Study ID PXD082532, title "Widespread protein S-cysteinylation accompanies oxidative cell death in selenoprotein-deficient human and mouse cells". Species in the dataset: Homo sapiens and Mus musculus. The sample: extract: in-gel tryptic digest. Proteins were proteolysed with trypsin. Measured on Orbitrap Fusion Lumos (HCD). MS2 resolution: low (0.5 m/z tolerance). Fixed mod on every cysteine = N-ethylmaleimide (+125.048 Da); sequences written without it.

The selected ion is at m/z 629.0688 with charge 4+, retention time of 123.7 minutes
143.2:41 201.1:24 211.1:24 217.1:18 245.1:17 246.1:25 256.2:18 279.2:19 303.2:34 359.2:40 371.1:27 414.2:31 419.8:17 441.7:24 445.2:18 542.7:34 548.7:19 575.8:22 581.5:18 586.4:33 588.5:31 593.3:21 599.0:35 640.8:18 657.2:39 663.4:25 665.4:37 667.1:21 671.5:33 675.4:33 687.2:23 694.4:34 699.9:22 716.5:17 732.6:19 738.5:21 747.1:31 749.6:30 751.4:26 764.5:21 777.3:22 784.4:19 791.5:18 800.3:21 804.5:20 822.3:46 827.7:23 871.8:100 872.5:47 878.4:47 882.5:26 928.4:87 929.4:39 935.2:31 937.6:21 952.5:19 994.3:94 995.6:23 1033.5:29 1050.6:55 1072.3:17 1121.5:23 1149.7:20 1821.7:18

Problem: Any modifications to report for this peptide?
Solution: None.

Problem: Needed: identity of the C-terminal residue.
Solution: Lysine (K).

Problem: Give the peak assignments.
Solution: 694.4 (y6), 937.6 (y8), 1149.7 (y10), 548.7 (y13+++), 871.8 (y14++), 581.5 (y14+++), 928.4 (y15++), 994.3 (y16++), 663.4 (y16+++), 414.2 (b4), 732.6 (b12++), 804.5 (y7-H2O), 1033.5 (y9-NH3), 143.2 (a2), 822.3 (y7 or y13++), 1050.6 (y9 or y17++)

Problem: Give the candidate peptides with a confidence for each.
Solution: GLNELMNVCQHVLDKFEASIK (99%)

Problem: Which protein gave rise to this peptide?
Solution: DNA-directed RNA polymerases I and III subunit RPAC2 (POLR1D, P0DPB6, Homo sapiens), residues 99 to 119.

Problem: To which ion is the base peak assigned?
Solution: The ion y14++ accounts for m/z 871.8: the last 14 residues (VCQHVLDKFEASIK), charge 2+.